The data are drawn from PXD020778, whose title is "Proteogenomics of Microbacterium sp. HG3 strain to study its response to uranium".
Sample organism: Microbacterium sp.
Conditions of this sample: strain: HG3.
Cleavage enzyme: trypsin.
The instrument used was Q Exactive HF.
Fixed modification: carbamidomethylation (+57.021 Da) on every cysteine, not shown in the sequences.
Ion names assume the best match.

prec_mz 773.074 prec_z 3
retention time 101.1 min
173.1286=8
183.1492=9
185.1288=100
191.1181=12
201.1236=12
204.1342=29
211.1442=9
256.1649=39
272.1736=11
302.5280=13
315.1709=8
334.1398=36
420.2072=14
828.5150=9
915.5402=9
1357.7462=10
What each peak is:
204.1342: y2 +GK
420.2072: y4 +SE
1357.7462: y12
185.1288: b2 +LA
256.1649: b3 +A
315.1709: y3-H2O
173.1286: internal IS-CO
201.1236: internal IS
334.1398: internal AFD
ID: LAAFDLEAEAENLRLQISEGK - high, 90%
Modified residues: none | Elemental formula: C101H165N27O35 | Calculated mass: 2316.1961 Da | Cleavages seen: 5 of 20 | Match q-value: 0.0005 | Observed mass: 2316.200 Da | Residues the ladder does not order: L1-A2, F4-E9, A10-I17, S18-E19, G20-K21